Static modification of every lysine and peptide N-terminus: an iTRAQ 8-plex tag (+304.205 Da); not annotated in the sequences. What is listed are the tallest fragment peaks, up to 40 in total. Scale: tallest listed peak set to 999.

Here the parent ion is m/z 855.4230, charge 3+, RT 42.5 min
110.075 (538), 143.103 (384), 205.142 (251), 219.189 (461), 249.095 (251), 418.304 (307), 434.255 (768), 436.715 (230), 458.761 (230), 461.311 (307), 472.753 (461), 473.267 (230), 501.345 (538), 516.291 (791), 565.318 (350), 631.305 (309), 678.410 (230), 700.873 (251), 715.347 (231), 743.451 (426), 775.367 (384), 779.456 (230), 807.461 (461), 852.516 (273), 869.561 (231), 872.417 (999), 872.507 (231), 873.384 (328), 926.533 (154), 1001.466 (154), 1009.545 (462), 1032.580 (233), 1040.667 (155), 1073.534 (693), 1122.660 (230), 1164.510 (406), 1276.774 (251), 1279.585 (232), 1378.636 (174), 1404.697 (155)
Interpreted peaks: b1 = 418.304, y9 2+ = 436.715, b5 2+ = 472.753, y5 = 516.291, b2 = 565.318, y6 = 631.305, b3 = 678.410, b9 2+ = 700.873, b4-CH4SO = 743.451, y8 = 775.367, a4 = 779.456, b4 = 807.461, y9 = 872.417, b5-H2O = 926.533, y10 = 1001.466, b6 = 1073.534, y11 = 1164.510, y12 = 1279.585, y13 = 1378.636
Leading candidate: LM[+15.9949]LEHELVDYEPGSDGGNLR (confidence 99%)
Mods: oxidation on M2 | Elemental formula: C103[13C]7H174N29[15N]O38S | Theoretical neutral mass: 2563.2531 Da | Matched intensity: 52% | Bonds covered: 14 of 19 | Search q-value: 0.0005 | Observed mass: 2563.247 Da | Order taken from the database: G13-S14, G16-R20

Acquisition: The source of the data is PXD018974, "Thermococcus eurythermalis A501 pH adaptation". Biological source: Thermococcus eurythermalis. Recorded for this sample: strain: A501; material: cells; medium: Thermococcales rich medium; time: mid-exponential phase; mixed conditions: pH 4, pH 7 (control), pH 9; genome: CP008887-CP008888. The digest was prepared with trypsin. Instrument: TripleTOF 5600.